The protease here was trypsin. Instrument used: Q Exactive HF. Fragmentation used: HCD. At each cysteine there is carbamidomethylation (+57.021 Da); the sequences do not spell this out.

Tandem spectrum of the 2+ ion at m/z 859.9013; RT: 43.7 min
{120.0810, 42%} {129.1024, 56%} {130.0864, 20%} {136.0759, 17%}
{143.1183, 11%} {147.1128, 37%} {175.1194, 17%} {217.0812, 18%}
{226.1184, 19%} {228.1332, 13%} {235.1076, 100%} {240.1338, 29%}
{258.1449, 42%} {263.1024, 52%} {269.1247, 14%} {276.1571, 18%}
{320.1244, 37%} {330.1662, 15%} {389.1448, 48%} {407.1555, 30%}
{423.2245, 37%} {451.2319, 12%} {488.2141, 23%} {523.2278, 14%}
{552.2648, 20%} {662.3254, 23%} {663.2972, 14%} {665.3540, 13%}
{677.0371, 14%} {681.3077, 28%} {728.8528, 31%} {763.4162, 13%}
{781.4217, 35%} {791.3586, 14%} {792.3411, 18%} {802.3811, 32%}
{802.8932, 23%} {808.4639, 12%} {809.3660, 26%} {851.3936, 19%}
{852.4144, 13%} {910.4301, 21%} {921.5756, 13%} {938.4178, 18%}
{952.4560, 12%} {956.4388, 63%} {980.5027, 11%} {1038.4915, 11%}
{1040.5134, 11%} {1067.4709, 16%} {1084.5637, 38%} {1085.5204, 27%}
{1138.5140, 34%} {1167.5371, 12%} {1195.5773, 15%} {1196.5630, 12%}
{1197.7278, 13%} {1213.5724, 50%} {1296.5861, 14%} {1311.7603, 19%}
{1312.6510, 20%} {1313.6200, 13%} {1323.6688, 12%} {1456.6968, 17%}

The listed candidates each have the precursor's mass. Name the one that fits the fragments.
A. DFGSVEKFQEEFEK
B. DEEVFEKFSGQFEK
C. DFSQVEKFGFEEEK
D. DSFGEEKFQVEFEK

Pick A, DFGSVEKFQEEFEK. Matches (b and y ions) = 19 for A, 5 for B, 8 for C and 9 for D.

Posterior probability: 0.99
Peak assignments: y(1) (147.1128) | y(2) (276.1571) | y(3) (423.2245) | y(4) (552.2648) | y(5) (681.3077) | y(6) (809.3660) | y(7) (956.4388) | y(9) (1213.5724) | y(10) (1312.6510) | y(12) (1456.6968) | y(12)^2+ (728.8528) | y(13)^2+ (802.3811) | b(2) (263.1024) | b(3) (320.1244) | b(4) (407.1555) | b(8) (910.4301) | b(9) (1038.4915) | b(10) (1167.5371) | b(11) (1296.5861) | y(1)-H2O (129.1024) | y(1)-NH3 (130.0864) | y(2)-H2O (258.1449) | y(5)-H2O (663.2972) | y(6)-H2O (791.3586) | y(6)-NH3 (792.3411) | y(7)-H2O (938.4178) | y(9)-H2O (1195.5773) | y(9)-NH3 (1196.5630) | b(4)-H2O (389.1448) | b(5)-H2O (488.2141) | a(2) (235.1076) | p-NH3^2+ (851.3936) | imm(F) (120.0810)